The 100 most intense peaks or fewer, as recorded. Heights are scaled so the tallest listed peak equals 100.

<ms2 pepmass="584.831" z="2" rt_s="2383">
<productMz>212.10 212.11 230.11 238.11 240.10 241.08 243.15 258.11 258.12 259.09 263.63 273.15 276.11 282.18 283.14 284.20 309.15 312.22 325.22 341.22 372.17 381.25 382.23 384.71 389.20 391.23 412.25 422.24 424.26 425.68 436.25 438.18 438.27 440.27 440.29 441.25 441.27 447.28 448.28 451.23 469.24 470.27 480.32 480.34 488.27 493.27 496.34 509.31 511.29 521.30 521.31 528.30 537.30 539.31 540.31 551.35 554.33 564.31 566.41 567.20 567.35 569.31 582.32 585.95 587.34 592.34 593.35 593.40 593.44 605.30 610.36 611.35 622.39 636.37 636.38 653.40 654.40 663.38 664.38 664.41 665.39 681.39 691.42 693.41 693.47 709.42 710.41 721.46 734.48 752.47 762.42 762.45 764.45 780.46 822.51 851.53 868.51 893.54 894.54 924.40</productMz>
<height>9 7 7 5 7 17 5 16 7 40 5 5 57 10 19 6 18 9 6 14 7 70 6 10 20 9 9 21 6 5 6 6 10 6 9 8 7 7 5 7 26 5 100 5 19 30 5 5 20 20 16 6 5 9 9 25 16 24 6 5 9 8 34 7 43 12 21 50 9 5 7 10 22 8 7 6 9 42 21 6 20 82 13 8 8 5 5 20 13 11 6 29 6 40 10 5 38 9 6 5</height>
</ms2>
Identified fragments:
- 480.32: int. PAIVV
- 681.39: b(8)+
- 381.25: int. PAIV
- 276.11: y(2)+
- 593.40: int. PAIVVI
- 587.34: y(5)+
- 663.38: b(8)-H2O+
- 780.46: b(9)+
- 259.09: y(2)-NH3+
- 868.51: y(8)+
- 582.32: b(7)+
- 762.45: b(9)-H2O+
- 469.24: b(6)+
- 564.31: b(7)-H2O+
- 664.38: b(8)-H2O+ M+1
- 389.20: y(3)+
- 488.27: y(4)+
- 283.14: b(4)-H2O+
- 258.11: y(2)-H2O+
- 554.33: a(7)+
- 341.22: int. VIQ
- 212.10: b(3)-H2O+
- 893.54: b(10)+
- 440.29: int. VVIQ
- 441.25: a(6)+
- 372.17: y(3)-NH3+
- 230.11: b(3)+
- 451.23: b(6)-H2O+
- 653.40: a(8)+
- 894.54: b(10)+ M+1
- 284.20: int. AIV
Proposed peptide: AASAPAIVVIQE
How sure: high
Elemental formula: C52H89N13O17
Explained intensity: 57%
Backbone bonds with an ion: 7 of 11
Taxon: Caulobacter vibrioides
Order not shown by the fragments: A1-S3, P5-A6, Q11-E12

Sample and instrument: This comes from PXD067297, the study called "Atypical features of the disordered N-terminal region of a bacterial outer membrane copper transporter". The material is from Caulobacter vibrioides NA1000. Experimental condition: strain: NA1000; medium: PYE. Enzymatic digestion was performed using trypsin. Spectra from timsTOF Pro.